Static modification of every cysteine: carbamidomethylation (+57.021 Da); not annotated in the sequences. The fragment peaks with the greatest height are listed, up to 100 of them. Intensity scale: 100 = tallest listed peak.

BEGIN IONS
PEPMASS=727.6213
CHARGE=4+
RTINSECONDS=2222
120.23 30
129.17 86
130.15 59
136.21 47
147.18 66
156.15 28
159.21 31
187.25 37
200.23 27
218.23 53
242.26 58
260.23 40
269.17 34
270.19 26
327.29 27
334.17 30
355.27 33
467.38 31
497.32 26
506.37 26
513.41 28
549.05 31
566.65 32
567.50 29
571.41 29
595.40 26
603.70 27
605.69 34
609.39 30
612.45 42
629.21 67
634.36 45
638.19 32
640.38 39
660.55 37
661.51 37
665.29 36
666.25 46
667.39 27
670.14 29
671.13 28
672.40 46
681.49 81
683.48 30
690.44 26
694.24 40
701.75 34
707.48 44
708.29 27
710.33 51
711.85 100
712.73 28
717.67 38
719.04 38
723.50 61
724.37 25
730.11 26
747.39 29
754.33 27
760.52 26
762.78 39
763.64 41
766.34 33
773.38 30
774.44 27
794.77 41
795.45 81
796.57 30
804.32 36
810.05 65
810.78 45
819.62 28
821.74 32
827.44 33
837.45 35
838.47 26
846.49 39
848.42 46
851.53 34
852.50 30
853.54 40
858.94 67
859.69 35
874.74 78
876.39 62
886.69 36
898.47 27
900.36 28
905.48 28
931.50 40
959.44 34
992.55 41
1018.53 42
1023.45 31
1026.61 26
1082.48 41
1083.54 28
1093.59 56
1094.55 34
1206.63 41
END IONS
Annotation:
147.18,y(1)
218.23,y(2)
612.45,y(6)
905.48,y(8)
992.55,y(9)
1093.59,y(10)
1206.63,y(11)
717.67,y(13)²⁺
874.74,y(17)²⁺
810.05,y(23)³⁺
187.25,b(2)
334.17,b(3)
327.29,b(6)²⁺
1023.45,b(9)
609.39,b(11)²⁺
681.49,b(13)²⁺
794.77,b(15)²⁺
851.53,b(16)²⁺
129.17,y(1)-H2O
200.23,y(2)-H2O
595.40,y(6)-NH3
159.21,a(2)
723.50,p-H2O⁴⁺
120.23,immonium F
1094.55,y(10) M+1
Candidates:
- ADM[+15.9949]FGDRVDHGGSINILTSHRPSPLAK - 99%
Elemental formula: C124H199N39O40S
Error: +3.6 ppm
From protein: Probable dimethyl sulfoxide reductase chain YnfF (ynfF, P77783)
Species: Escherichia coli
Precursor neutral mass: 2906.456 Da

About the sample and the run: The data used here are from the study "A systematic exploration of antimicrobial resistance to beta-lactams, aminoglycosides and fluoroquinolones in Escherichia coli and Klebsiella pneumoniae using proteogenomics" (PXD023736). Organism: Escherichia coli. The peptides result from digestion with trypsin. Precursors were fragmented using HCD; instrument: Orbitrap Fusion Lumos. Fragment tolerance: 0.5 m/z.